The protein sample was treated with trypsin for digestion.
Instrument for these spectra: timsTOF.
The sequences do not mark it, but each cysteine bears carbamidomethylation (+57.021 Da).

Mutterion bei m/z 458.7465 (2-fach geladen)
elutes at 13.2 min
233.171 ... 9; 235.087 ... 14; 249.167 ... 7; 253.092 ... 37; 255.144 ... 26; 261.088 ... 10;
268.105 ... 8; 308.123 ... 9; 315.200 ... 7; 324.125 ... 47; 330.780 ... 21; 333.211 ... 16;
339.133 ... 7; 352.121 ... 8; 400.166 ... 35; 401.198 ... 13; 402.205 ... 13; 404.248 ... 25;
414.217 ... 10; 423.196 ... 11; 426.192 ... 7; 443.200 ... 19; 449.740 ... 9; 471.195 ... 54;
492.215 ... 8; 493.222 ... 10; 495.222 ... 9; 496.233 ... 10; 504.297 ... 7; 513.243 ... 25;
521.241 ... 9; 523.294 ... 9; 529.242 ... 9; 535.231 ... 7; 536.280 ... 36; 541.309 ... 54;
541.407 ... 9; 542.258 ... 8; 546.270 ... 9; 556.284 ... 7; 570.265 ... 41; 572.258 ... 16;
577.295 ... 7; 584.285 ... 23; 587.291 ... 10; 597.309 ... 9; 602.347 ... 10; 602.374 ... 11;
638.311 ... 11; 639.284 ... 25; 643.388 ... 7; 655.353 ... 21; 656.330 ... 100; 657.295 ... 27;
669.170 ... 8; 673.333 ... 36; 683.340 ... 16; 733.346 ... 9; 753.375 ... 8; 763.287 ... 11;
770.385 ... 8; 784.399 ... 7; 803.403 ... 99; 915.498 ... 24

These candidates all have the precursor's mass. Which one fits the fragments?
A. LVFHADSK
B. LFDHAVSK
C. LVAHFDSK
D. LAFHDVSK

LFDHAVSK, option B.

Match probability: 0.99
Peaks accounted for:
* 333.211 = y_3
* 404.248 = y_4
* 541.309 = y_5
* 656.330 = y_6
* 803.403 = y_7
* 402.205 = y_7 2+
* 513.243 = b_4
* 584.285 = b_5
* 683.340 = b_6
* 770.385 = b_7
* 315.200 = y_3-H2O
* 523.294 = y_5-H2O
* 556.284 = a_5
* 655.353 = a_6
* 449.740 = parent-H2O 2+
* 423.196 = int DHAV
* 471.195 = int FDHA